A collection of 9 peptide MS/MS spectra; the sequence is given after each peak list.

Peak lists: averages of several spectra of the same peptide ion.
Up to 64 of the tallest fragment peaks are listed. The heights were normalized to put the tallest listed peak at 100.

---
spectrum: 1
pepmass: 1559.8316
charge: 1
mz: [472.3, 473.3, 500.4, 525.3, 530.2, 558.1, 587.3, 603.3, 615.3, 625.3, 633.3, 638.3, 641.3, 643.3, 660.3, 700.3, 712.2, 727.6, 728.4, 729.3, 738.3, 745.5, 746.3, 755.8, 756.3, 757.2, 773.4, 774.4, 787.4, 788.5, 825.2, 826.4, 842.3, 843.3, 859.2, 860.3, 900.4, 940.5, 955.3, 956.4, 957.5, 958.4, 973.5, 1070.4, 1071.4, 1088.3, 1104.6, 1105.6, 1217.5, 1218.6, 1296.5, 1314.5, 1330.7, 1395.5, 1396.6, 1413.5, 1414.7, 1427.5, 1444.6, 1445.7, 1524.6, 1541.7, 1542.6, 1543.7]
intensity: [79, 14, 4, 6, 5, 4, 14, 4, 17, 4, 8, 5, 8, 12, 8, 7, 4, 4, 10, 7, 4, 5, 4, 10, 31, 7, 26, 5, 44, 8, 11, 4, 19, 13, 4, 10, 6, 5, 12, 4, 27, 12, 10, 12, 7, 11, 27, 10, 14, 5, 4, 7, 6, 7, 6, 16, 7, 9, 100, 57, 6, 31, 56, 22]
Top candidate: DNIIFGISLDPEVK, probability 99%
Chemical formula: C71H114N16O23
Protein match: Low-density lipoprotein receptor-related protein 2 (Lrp2, P98158)
Location: 1754-1767
Residues the ladder does not order: P11-K14
Ion assignments: 1444.6 -> y13; 472.3 -> y4; 1445.7 -> y13 13C; 787.4 -> y7; 1541.7 -> precursor-18; 756.3 -> b7-17; 1104.6 -> y10; 957.5 -> y9; 773.4 -> b7; 842.3 -> b8-18; 587.3 -> y5; 473.3 -> y4 13C; 843.3 -> b8-18 13C; 1070.4 -> b10-18; 958.4 -> y9 13C; 973.5 -> b9; 1105.6 -> y10 13C; 860.3 -> b8; 660.3 -> b6; 788.5 -> y7 13C; 1071.4 -> b10-18 13C; 757.2 -> b7-17 13C; 1330.7 -> y12; 774.4 -> b7 13C

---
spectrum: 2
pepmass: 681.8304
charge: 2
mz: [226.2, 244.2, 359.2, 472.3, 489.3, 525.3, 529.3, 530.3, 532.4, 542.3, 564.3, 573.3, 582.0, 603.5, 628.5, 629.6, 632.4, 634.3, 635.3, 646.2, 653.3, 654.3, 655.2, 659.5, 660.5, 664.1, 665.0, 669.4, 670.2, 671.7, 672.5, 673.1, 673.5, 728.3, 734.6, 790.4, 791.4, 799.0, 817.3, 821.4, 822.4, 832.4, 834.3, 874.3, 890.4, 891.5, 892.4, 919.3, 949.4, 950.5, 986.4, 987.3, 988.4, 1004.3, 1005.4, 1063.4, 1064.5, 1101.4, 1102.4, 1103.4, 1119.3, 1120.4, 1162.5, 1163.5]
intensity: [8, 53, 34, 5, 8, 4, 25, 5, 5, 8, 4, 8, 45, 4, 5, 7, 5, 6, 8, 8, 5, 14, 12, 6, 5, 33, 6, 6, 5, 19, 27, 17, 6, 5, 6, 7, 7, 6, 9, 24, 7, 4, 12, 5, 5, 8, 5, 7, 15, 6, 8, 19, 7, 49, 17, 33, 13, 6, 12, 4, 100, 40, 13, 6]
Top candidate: AEVNQEYGLDPK, probability 99%
Chemical formula: C59H91N15O22
Protein match: Fumarate hydratase, mitochondrial (Fh, P14408)
Location: 101-112
Residues the ladder does not order: A1-E2, E6-Y7, P11-K12
Ion assignments: 1119.3 -> b10; 244.2 -> y2; 1004.3 -> b9; 582.0 -> y10^2+; 1120.4 -> b10 13C; 359.2 -> y3; 1063.4 -> y9; 529.3 -> y5; 821.4 -> y7; 987.3 -> b9-17; 1005.4 -> b9 13C; 673.1 -> precursor-18^2+; 949.4 -> y8; 654.3 -> b6-17; 1064.5 -> y9 13C; 1162.5 -> y10; 1102.4 -> b10-17; 834.3 -> b7; 817.3 -> b7-17; 226.2 -> y2-18; 986.4 -> b9-18; 891.5 -> b8; 542.3 -> b5; 822.4 -> y7 13C; 988.4 -> b9-17 13C; 1101.4 -> b10-18; 1163.5 -> y10 13C; 950.5 -> y8 13C; 874.3 -> b8-17; 530.3 -> y5 13C; 653.3 -> b6-18; 532.4 -> y9^2+; 472.3 -> y4; 892.4 -> b8 13C; 1103.4 -> b10-17 13C; 525.3 -> b5-17

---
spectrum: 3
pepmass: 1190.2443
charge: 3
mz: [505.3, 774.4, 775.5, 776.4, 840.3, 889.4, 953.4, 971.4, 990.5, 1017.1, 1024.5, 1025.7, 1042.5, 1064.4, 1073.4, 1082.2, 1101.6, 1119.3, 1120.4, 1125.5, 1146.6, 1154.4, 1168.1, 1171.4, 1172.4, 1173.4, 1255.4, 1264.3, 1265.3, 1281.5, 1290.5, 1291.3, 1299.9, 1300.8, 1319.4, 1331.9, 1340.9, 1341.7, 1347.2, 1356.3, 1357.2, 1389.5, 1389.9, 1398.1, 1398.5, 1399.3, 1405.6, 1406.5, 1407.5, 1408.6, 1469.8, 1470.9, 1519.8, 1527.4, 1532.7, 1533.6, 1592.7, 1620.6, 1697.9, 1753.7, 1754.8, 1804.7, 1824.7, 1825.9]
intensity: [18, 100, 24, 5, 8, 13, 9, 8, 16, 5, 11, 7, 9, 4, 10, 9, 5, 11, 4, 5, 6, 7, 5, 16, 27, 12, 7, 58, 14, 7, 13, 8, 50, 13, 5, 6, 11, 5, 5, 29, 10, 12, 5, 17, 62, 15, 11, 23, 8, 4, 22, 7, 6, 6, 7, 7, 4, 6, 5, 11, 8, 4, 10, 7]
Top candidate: ATGSAQDGAVIAPSRPLGDALTLSEAETDPGDGLC(cam)R, probability 99%
Chemical formula: C147H242N44O57S
Residues the ladder does not order: A1-Q6, G8-A9, P13-S14, R15-L21, E25-E27, P30-D32, G33-C35
Ion assignments: 774.4 -> y7; 1398.5 -> b29^2+; 1264.3 -> y24^2+; 1299.9 -> y25^2+; 1356.3 -> y26^2+; 1172.4 -> y22^2+; 775.5 -> y7 13C; 1406.5 -> y13; 1469.8 -> y29^2+; 505.3 -> y4; 990.5 -> y9; 1290.5 -> b27^2+ or y25-18^2+; 889.4 -> y8; 1389.5 -> b29-18^2+ or y13-17; 1340.9 -> b28^2+; 1405.6 -> y27^2+; 1024.5 -> b12-18; 1042.5 -> b12; 953.4 -> b11-18; 1082.2 -> b23^2+; 971.4 -> b11; 1407.5 -> y13 13C; 1532.7 -> b32^2+; 1519.8 -> y14; 1527.4 -> y30^2+; 1620.6 -> y15; 1125.5 -> b24^2+; 1697.9 -> b35^2+; 1347.2 -> y26-18^2+

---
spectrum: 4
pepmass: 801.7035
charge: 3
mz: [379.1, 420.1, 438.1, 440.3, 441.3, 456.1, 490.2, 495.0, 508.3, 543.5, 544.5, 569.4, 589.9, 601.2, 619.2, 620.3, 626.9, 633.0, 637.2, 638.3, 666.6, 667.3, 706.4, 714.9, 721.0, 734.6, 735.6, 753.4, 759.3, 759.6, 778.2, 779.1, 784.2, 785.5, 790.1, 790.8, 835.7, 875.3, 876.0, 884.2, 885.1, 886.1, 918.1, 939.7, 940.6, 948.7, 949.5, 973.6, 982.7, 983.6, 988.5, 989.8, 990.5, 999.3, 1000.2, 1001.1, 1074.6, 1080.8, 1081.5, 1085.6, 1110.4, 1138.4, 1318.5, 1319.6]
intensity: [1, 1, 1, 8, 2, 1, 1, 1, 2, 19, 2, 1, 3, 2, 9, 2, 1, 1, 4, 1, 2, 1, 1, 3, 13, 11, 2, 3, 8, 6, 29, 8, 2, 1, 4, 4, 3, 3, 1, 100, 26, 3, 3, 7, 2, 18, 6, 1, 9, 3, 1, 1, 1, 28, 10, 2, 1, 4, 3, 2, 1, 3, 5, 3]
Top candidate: GADYTEPDSPREPPGGAHEPAPR, probability 99%
Chemical formula: C102H151N31O37
Residues the ladder does not order: G1-D3, P10-E12, P13-H18, P20-R23
Ion assignments: 884.2 -> y17^2+; 778.2 -> y15^2+; 999.3 -> y19^2+; 543.5 -> y11^2+; 948.7 -> y18^2+; 721.0 -> y20^3+; 734.6 -> y14^2+; 982.7 -> b19^2+; 619.2 -> b6-18; 440.3 -> y4; 1318.5 -> b12; 637.2 -> b6; 1080.8 -> y20^2+; 835.7 -> y16^2+; 1319.6 -> b12 13C; 918.1 -> b18^2+; 620.3 -> b6-18 13C; 441.3 -> y4 13C; 638.3 -> b6 13C

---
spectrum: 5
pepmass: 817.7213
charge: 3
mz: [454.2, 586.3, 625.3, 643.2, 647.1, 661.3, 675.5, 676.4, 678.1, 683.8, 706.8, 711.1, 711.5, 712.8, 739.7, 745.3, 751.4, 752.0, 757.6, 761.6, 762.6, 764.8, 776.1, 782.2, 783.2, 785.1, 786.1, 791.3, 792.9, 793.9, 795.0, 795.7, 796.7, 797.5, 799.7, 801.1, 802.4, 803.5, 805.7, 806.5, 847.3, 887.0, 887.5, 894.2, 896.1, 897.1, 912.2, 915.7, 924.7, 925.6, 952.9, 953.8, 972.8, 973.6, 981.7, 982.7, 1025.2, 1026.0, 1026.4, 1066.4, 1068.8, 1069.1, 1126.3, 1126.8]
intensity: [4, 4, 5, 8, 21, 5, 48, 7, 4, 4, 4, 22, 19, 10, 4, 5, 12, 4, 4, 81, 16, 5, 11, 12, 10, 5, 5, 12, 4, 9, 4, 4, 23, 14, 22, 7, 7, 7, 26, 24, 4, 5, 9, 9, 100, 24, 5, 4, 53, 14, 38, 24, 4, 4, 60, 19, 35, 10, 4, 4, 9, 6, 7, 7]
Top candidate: EADSSGGGPTATAGPPAAAEEAQRPR, probability 99%
Chemical formula: C99H159N33O40
Residues the ladder does not order: E1-A2, P9-A11, P15-R26
Ion assignments: 896.1 -> y18^2+; 761.6 -> y15^2+; 981.7 -> y21^2+; 924.7 -> y19^2+; 675.5 -> y13^2+; 952.9 -> y20^2+; 1025.2 -> y22^2+; 711.1 -> y14^2+; 647.1 -> y12^2+; 751.4 -> y24^3+; 712.8 -> b17^2+ or y23^3+; 1068.8 -> y23^2+; 643.2 -> b8-18; 1126.3 -> y24^2+; 661.3 -> b8; 586.3 -> b7-18

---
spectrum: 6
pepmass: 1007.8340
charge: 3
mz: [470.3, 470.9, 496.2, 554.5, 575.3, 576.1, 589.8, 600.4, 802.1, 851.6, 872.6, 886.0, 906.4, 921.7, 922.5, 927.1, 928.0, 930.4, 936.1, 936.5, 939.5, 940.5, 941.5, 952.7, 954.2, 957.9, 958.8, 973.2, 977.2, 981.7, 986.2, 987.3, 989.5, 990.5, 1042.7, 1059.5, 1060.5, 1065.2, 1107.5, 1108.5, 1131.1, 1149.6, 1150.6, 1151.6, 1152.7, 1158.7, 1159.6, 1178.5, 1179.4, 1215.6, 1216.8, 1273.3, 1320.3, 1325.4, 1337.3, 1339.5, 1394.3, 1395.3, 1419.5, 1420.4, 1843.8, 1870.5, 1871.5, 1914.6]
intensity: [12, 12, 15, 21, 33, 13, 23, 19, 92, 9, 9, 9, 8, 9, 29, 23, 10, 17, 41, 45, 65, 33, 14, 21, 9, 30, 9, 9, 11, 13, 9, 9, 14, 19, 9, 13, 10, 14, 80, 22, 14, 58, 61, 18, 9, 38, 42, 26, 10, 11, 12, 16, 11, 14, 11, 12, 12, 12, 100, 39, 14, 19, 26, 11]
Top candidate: EAVFC(cam)LDDQELVPDLVAPAPELPAEQR, probability 90%
Chemical formula: C133H209N33O45S
Residues the ladder does not order: E1-L11, P13-V16, P18-A19, P20-L22, P23-R27
Ion assignments: 1419.5 -> b12; 802.1 -> y15^2+; 1107.5 -> y10; 939.5 -> y8; 1420.4 -> b12 13C; 940.5 -> y8 13C; 957.9 -> b17^2+; 1178.5 -> y11; 589.8 -> y11^2+; 1108.5 -> y10 13C; 554.5 -> y10^2+; 600.4 -> y5; 1843.8 -> b16; 470.3 -> y8^2+; 1179.4 -> y11 13C; 851.6 -> y16^2+

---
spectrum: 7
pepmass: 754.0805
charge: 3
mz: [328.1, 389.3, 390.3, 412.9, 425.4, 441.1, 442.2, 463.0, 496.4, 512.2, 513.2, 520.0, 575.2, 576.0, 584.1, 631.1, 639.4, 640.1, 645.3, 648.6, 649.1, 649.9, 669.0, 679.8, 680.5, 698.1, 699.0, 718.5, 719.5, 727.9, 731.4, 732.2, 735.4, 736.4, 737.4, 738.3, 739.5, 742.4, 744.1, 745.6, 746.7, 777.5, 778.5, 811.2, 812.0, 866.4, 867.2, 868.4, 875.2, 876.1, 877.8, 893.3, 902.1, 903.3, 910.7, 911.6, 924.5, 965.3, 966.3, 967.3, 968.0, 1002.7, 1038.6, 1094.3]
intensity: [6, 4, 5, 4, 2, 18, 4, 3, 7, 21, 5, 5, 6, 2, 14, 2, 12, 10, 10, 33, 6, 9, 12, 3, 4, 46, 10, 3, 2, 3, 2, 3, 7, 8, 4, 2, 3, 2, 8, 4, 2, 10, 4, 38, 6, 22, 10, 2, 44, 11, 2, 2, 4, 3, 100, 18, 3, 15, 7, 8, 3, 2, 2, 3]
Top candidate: C(pyrocam)IALAQLLVEQNFPAIAIHR, probability 99%
Protein match: Spliceosome RNA helicase Ddx39b (Ddx39b, Q63413)
Location: 300-319
Residues the ladder does not order: C1-I2, A15-I16, A17-R20
Ion assignments: 910.7 -> y16^2+; 698.1 -> y12^2+; 875.2 -> y15^2+; 811.2 -> y14^2+; 648.6 -> y11^2+; 866.4 -> b8; 512.2 -> b5; 441.1 -> b4; 965.3 -> b9; 584.1 -> y10^2+; 669.0 -> b12^2+ or y18^3+; 640.1 -> b6; 645.3 -> y17^3+; 777.5 -> y7; 736.4 -> b7-17; 735.4 -> b7-18; 966.3 -> b9 13C; 496.4 -> y4; 328.1 -> b3; 513.2 -> b5 13C; 442.2 -> b4 13C; 778.5 -> y7 13C; 680.5 -> y6; 737.4 -> b7-17 13C; 924.5 -> y8; 742.4 -> b13^2+; 1002.7 -> y18^2+; 1038.6 -> y9

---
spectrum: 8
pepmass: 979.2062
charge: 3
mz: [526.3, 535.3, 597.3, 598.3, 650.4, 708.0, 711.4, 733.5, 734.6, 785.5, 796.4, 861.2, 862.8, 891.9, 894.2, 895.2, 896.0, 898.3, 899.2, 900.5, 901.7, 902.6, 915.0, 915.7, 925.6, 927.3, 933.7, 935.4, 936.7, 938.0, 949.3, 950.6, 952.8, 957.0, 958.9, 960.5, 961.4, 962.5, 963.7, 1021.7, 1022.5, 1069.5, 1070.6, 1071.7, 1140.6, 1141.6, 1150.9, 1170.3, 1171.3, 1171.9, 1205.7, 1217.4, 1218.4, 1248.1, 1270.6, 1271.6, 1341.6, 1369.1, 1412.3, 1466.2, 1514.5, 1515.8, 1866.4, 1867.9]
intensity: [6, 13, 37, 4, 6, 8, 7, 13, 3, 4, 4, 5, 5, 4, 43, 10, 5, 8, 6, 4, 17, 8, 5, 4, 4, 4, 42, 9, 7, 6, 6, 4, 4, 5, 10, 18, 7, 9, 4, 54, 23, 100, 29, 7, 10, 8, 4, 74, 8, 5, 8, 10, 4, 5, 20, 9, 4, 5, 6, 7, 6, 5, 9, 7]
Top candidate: AAVAAAAAPAEPPEPLSPALAPAPAPPGPLPR, probability 90%
Chemical formula: C135H215N35O38
Residues the ladder does not order: A1-A7, P9-E11, P12-E14, P15-S17, P18-L20, P22-A23, P24-A25, P26-R32
Ion assignments: 1069.5 -> y11; 1170.3 -> y24^2+; 1021.7 -> y21^2+; 894.2 -> b11; 933.7 -> b21^2+; 597.3 -> b8; 1070.6 -> y11 13C; 901.7 -> y9; 535.3 -> y11^2+; 733.5 -> y7; 895.2 -> b11 13C; 1140.6 -> y12; 1217.4 -> b14; 1205.7 -> y25^2+; 902.6 -> y9 13C; 711.4 -> y15^2+; 526.3 -> b7; 1218.4 -> b14 13C; 598.3 -> b8 13C; 734.6 -> y7 13C

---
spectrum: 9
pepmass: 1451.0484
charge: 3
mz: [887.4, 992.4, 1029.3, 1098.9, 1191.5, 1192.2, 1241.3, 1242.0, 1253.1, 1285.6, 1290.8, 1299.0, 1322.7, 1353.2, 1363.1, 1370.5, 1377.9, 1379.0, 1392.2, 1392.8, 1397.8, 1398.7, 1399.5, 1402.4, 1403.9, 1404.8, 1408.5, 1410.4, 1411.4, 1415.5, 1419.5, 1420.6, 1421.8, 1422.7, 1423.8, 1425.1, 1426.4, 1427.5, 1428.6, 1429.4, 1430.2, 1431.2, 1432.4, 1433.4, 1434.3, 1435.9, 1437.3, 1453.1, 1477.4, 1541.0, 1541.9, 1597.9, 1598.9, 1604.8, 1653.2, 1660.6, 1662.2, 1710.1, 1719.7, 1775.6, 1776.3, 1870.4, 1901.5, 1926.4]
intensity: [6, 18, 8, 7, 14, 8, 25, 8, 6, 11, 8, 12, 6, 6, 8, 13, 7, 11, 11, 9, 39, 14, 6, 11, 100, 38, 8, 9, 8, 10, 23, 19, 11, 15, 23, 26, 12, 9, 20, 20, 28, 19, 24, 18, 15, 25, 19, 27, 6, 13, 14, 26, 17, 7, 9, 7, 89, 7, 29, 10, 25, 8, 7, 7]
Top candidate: AAPFNNWLDGAIEDLQDVWLVHSVEETQSLLTAHEQFK, probability 90%
Chemical formula: C197H292N50O62
Residues the ladder does not order: P3-F4, N6-W7, G10-A11, I12-D14, L20-H22, S23-V24, E25-K38
Ion assignments: 1403.9 -> y36^3+; 1662.2 -> y29^2+; 1397.8 -> y36-18^3+; 1719.7 -> y30^2+; 1597.9 -> y27^2+; 1241.3 -> y21^2+; 1776.3 -> y31^2+; 1419.5 -> y24^2+; 1191.5 -> y20^2+; 1299.0 -> y22^2+; 1410.4 -> y24-18^2+ or b25^2+; 1029.3 -> b9; 1363.1 -> y23^2+; 1926.4 -> y33^2+; 1660.6 -> y14; 1098.9 -> y19^2+; 1322.7 -> y34^3+; 1253.1 -> b22^2+

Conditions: Taxonomy: Rattus norvegicus. Method used for fragmentation: CID. Low-resolution MS/MS; allow 0.5 m/z on fragment masses.